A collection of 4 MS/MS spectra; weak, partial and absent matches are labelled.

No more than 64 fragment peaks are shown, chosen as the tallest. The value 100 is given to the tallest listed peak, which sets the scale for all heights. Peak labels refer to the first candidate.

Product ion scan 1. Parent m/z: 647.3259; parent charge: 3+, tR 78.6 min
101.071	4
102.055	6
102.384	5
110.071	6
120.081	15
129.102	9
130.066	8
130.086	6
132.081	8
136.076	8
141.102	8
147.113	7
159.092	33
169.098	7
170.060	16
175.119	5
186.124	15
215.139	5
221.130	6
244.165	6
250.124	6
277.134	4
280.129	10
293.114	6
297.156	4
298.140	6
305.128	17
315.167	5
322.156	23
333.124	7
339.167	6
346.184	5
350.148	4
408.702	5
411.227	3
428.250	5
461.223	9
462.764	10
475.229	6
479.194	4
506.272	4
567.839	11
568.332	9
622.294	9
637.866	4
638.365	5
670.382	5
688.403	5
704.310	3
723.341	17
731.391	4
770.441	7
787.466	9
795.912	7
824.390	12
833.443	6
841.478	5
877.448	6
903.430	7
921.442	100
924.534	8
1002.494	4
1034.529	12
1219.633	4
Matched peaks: 175.119 y1 +R; 346.184 y3 +NG; 475.229 y4 +E; 622.294 y5 +F; 723.341 y6 +T; 824.390 y7 +T; 921.442 y8 +P; 461.223 y8++; 1034.529 y9 +I; 1219.633 y10 +K[+57.0215]; 731.391 y12++ +IE; 795.912 y13++ +E; 877.448 y14++ +Y; 350.148 b2 +WY; 479.194 b3 +E; 903.430 y8-H2O; 1002.494 b7-NH3; 322.156 a2; 293.114 int YE; 297.156 int EK[+57.0215]-H2O; 315.167 int EK[+57.0215]; 428.250 int IEK[+57.0215]; 102.055 immonium E; 120.081 immonium F; 136.076 immonium Y; 159.092 immonium W
Putative peptide: WYEIEK[+57.0215]IPTTFENGR
Conf.: 0.85
Formula: C89H130N22O27
Backbone bonds with an ion: 12 of 14
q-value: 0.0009
Stretches of unproven order: I4-E5, N13-G14

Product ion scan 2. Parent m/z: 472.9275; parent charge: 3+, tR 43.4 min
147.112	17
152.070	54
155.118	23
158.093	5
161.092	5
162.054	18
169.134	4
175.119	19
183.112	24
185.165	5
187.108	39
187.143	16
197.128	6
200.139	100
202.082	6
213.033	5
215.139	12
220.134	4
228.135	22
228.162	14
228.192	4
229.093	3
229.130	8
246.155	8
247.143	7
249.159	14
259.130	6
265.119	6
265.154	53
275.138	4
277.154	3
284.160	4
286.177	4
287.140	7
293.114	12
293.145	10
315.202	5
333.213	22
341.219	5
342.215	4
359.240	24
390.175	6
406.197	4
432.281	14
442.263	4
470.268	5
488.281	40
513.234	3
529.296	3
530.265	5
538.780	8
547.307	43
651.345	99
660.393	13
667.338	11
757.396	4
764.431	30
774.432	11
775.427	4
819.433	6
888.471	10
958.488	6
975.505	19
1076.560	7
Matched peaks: 147.112 y1 +K; 333.213 y2 +K[+58.0055]; 432.281 y3 +V; 547.307 y4 +D; 660.393 y5 +I; 774.432 y6 +N; 888.471 y7 +N; 975.505 y8 +S; 1076.560 y9 +T; 538.780 y9++; 228.135 b2 +NI; 341.219 b3 +L; 442.263 b4 +T; 529.296 b5 +S; 757.396 b7 +NN; 315.202 y2-H2O; 265.154 y4-H2O++; 958.488 y8-NH3; 530.265 y9-NH3++; 200.139 a2
Putative peptide: NILTSNNIDVK[+58.0055]K
Conf.: 0.75

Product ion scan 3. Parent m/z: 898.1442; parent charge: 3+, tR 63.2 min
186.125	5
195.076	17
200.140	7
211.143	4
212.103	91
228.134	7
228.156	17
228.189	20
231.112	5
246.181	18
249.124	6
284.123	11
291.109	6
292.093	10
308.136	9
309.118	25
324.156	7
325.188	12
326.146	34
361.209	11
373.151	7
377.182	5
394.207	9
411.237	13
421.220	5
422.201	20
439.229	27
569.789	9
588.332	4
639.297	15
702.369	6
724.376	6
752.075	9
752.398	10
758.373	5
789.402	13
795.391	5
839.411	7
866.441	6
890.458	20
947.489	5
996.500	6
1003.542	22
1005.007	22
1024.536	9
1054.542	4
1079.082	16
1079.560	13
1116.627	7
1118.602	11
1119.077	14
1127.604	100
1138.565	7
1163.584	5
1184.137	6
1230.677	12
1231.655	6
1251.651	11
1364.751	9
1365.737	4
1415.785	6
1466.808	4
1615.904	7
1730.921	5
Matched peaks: 246.181 y2 +VK; 361.209 y3 +D; 588.332 y5 +NI; 702.369 y6 +N; 789.402 y7 +S; 890.458 y8 +T; 1003.542 y9 +L; 1116.627 y10 +I; 1230.677 y11 +N; 1415.785 y12 +K[+57.0215]; 1615.904 y14 +SL; 1730.921 y15 +D; 1079.082 y19++; 1127.604 y20++ +P; 1184.137 y21++ +L; 212.103 b2 +NP; 326.146 b3 +N; 439.229 b4 +L; 1118.602 y20-H2O++; 1119.077 y20-NH3++; 195.076 b2-NH3; 308.136 b3-H2O; 309.118 b3-NH3; 421.220 b4-H2O; 422.201 b4-NH3; 411.237 a4; 200.140 int NL-CO; 211.143 int LP; 228.134 int NL; 324.156 int PPE; 325.188 int PNL; 639.297 int PPETVD
Putative peptide: NPNLPPETVDSLK[+57.0215]NILTSNNIDVK
Conf.: 0.90
Formula: C116H194N32O41
Backbone bonds with an ion: 16 of 23
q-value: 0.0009
Stretches of unproven order: N1-P2, P6-V9, S11-L12, N20-I21, V23-K24

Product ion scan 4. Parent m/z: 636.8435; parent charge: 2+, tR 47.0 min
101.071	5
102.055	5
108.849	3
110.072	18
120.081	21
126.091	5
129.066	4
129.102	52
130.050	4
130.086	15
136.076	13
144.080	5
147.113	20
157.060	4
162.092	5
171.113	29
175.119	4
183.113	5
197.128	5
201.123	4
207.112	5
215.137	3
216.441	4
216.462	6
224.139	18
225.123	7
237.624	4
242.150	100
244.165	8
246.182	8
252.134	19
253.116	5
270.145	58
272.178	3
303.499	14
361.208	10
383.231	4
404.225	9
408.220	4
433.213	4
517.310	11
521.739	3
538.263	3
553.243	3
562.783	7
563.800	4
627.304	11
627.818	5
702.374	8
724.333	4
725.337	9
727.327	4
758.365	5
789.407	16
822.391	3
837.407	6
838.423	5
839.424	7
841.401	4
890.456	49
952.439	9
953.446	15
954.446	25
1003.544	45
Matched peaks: 147.113 y1 +K; 246.182 y2 +V; 361.208 y3 +D; 702.374 y6 +NNI; 789.407 y7 +S; 890.456 y8 +T; 1003.544 y9 +L; 157.060 b1 +[+42.0106]-N; 270.145 b2 +I; 383.231 b3 +L; 129.102 y1-H2O; 130.086 y1-NH3; 252.134 b2-H2O; 253.116 b2-NH3; 129.066 a1; 242.150 a2
Putative peptide: [+42.0106]-NILTSNNIDVK
Conf.: 0.80

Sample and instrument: The sample analysed here came from Homo sapiens. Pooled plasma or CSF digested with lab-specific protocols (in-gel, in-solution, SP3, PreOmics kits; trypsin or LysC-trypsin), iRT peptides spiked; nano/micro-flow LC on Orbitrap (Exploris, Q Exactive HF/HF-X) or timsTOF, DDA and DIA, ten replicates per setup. Proteins were subjected to digestion with trypsin. How were the ions fragmented? By HCD.